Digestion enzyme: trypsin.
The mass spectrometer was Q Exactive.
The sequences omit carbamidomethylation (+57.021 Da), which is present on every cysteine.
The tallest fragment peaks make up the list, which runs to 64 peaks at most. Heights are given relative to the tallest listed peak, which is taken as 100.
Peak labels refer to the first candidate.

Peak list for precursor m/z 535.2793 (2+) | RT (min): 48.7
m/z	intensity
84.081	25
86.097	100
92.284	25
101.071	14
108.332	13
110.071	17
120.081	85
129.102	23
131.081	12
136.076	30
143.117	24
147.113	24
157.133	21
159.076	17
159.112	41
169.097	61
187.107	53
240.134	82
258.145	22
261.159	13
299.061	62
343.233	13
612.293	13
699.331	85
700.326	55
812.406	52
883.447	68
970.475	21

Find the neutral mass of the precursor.
Mass (neutral) 1068.544 Da, computed as (m/z − 1.00728) × 2.

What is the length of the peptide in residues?
10 residues long.

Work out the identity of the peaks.
147.113 y1; 612.293 y5; 699.331 y6; 812.406 y7; 883.447 y8; 970.475 y9; 187.107 b2; 258.145 b3; 129.102 y1-H2O; 169.097 b2-H2O; 240.134 b3-H2O; 159.112 a2; 131.081 int. SA-CO; 159.076 int. SA; 84.081 immonium K-NH3; 86.097 immonium L/I; 101.071 immonium Q; 136.076 immonium Y

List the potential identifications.
VSAISSQSYK (99%)

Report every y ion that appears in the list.
y1, y5, y6, y7, y8 and y9.

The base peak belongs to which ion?
The annotation at m/z 86.097 is immonium L/I, which stands for the immonium ion of leucine or isoleucine.